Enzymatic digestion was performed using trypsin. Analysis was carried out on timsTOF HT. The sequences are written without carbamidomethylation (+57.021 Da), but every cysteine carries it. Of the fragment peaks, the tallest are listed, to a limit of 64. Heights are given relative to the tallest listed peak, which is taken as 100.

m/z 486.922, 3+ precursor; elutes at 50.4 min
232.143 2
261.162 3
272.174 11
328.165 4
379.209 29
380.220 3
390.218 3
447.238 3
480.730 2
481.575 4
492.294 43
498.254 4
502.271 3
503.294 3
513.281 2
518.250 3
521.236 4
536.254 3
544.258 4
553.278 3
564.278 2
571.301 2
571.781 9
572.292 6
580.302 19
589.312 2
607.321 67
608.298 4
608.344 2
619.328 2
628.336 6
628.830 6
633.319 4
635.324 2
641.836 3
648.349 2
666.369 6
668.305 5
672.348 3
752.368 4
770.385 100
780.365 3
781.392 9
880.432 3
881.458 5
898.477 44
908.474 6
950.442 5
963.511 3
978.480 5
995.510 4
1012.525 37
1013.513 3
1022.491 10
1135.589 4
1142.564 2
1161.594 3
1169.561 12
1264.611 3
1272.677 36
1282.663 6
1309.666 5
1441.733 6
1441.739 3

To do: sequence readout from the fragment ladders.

Taking the precursor at m/z 486.922 with its charge of 3+, we get a neutral mass of 1457.744 Da.

y series read C-terminus first; origin at water plus a proton (19.018):
y2 232.143: +213.125 = tentatively G + R, or N + V, order unknown
y3 379.209: +147.066 = F
y4 492.294: +113.085 = L/I
y5 607.321: +115.027 = D
y6 770.385: +163.064 = Y
y7 898.477: +128.092 = K
y8 1012.525: +114.048 = N
y10 1272.677: +260.152 = tentatively F + L/I, order unknown
Difference between MH+ and the last y ion: 186.07 = W

These singly charged ions give only part of the sequence: W<260.152>NKYDLF<213.125>. I and L are not distinguished.

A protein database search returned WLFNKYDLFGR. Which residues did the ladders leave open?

260.152 Da is LF, whose residues add up to 260.152.
213.125 Da is GR, whose residues add up to 213.123.
Calculated mass 1457.746 Da; observed 1457.744 Da.

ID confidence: 99%
Marked peaks: 232.14: y2 | 261.16: int. LF | 272.17: a2 | 379.21: y3 | 390.22: int. FNK | 447.24: b3 | 492.29: y4 | 498.25: y8-NH3++ | 521.24: int. NKYD | 544.26: b4-NH3 | 553.28: int. FNKY | 571.30: y9-H2O++ | 571.78: y9-NH3++ | 580.30: y9++ | 589.31: y5-H2O | 607.32: y5 | 628.34: y10-NH3++ | 672.35: b5-NH3 | 752.37: y6-H2O | 770.39: y6 | 881.46: y7-NH3 | 898.48: y7 | 950.44: b7-NH3 | 995.51: y8-NH3 | 1012.53: y8 | 1142.56: y9-NH3 | 1272.68: y10